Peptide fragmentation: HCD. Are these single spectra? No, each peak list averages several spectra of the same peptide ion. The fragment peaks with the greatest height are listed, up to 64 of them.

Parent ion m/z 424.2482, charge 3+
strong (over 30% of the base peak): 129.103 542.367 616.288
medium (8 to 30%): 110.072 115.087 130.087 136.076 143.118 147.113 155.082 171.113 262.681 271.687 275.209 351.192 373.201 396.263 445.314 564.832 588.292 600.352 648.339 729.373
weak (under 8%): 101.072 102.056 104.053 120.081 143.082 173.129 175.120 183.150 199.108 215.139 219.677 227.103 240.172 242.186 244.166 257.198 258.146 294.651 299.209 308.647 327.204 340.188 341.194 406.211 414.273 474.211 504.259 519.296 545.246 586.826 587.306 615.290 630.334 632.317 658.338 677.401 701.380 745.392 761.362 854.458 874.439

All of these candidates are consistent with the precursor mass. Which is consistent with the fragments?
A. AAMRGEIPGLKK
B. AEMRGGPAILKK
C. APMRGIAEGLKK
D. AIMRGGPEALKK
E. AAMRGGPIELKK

The answer is A.

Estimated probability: 99%
Matched peaks:
102.06 imm E
104.05 imm M
115.09 a(2)
129.10 y(1)-H2O
130.09 y(1)-NH3
143.08 b(2)
147.11 y(1)
257.20 y(2)-H2O
271.69 y(5) 2+
275.21 y(2)
299.21 int. GLK
308.65 b(6) 2+
340.19 int. EIP
396.26 int. PGLK
445.31 y(4)
474.21 int. MRGE
542.37 y(5)
564.83 y(10) 2+
588.29 a(6)
600.35 y(11) 2+
616.29 b(6)
701.38 a(7)
729.37 b(7)